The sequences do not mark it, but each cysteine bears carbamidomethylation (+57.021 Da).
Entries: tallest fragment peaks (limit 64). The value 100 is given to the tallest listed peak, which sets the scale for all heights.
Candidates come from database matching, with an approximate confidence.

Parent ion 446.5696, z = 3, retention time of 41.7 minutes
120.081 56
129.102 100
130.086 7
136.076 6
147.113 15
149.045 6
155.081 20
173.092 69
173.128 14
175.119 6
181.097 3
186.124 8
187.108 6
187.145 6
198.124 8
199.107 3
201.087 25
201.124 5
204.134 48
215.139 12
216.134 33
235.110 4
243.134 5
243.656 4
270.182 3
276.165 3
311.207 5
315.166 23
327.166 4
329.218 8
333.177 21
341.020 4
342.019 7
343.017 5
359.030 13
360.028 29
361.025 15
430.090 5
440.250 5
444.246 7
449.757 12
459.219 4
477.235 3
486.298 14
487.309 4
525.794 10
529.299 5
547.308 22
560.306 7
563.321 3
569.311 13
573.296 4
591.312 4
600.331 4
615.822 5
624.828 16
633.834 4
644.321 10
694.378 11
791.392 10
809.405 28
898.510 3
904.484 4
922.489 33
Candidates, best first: {"AESKIDFTLEGK": 0.99}
PTMs: none
Calculated monoisotopic mass: 1336.6874 Da
Bonds covered: 10 of 11
Precursor neutral mass: 1336.687 Da
Order not shown by the fragments: T8-L9
Ions assigned:
120.081: imm F
129.102: y1-18
130.086: y1-17
147.113: y1
173.092: a2
186.124: y2-18
187.108: y2-17
187.145: TL-28 internal
198.124: SK-18 internal
201.087: b2
204.134: y2
215.139: TL internal
216.134: SK internal
243.134: LE internal
311.207: SKI-18 internal
315.166: y3-18
329.218: SKI internal
333.177: y3
444.246: SKID internal
477.235: IDFT internal
525.794: y9^2
529.299: b5
547.308: y5
560.306: y10-18^2
569.311: y10^2
624.828: y11-18^2
633.834: y11^2
644.321: b6
694.378: y6
791.392: b7
809.405: y7
904.484: y8-18
922.489: y8

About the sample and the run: The sample was sourced from Dicentrarchus labrax. The sample: material: blood serum. The proteins had been digested by trypsin. The instrument was Orbitrap Exploris 480.